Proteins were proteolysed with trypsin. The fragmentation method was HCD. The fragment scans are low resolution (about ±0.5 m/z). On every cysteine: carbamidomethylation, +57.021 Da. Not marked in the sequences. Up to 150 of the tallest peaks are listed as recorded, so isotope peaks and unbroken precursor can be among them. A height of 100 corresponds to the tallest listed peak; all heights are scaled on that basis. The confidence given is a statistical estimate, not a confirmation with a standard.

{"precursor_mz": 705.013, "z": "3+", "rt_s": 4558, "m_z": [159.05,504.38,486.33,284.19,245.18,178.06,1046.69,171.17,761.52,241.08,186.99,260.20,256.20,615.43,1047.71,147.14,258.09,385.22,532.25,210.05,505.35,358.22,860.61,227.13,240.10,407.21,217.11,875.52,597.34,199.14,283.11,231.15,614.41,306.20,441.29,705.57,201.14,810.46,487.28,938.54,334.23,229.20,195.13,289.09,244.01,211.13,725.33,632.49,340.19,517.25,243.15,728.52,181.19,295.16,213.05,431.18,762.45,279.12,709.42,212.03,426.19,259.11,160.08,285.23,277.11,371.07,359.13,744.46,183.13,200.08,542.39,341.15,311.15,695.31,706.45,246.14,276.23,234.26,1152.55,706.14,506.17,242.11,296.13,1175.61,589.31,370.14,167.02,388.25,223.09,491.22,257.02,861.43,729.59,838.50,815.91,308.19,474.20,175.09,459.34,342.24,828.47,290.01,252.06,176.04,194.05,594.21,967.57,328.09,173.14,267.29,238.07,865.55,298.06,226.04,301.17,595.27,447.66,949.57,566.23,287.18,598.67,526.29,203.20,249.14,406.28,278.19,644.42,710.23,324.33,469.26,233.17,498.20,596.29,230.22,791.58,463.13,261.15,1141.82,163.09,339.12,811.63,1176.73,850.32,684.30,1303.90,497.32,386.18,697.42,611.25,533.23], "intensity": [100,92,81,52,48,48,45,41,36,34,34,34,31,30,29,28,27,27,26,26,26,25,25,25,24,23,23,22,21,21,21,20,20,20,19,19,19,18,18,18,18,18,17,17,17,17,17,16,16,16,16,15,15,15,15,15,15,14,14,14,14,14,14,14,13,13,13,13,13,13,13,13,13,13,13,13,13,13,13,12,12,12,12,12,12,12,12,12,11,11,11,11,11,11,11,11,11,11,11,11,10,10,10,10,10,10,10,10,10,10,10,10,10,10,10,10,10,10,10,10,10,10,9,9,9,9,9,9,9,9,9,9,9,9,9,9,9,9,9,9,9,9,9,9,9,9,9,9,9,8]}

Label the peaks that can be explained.
y1 = 147.14; y2 = 260.20; y4 = 504.38; y5 = 632.49; y6 = 761.52; y7 = 860.61; y9 = 1046.69; y10 = 1175.61; y13++ = 791.58; b2 = 199.14; b3 = 385.22; b4 = 532.25; b5 = 695.31; b6 = 810.46; b7 = 938.54; y4-H2O = 486.33; y5-H2O = 614.41; y5-NH3 = 615.43; y6-NH3 = 744.46; b2-H2O = 181.19; a2 = 171.17; imm(W) = 159.05; b3 iso1 = 386.18; y4-H2O iso1 = 487.28; y4 iso1 = 505.35; b4 iso1 = 533.23; y6 iso1 = 762.45; b6 iso1 = 811.63; y7 iso1 = 861.43; y9 iso1 = 1047.71; y10 iso1 = 1176.73

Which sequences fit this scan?
TPWFYDQEGEVEKPFLK
Assignment confidence: firm

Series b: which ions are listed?
b2, b3, b4, b5, b6 and b7.

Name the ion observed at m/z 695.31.
m/z 695.31: b5, the first 5 residues (TPWFY), charge 1+.

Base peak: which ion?
The ion imm(W) gives the peak at m/z 159.05; it corresponds to the immonium ion of tryptophan.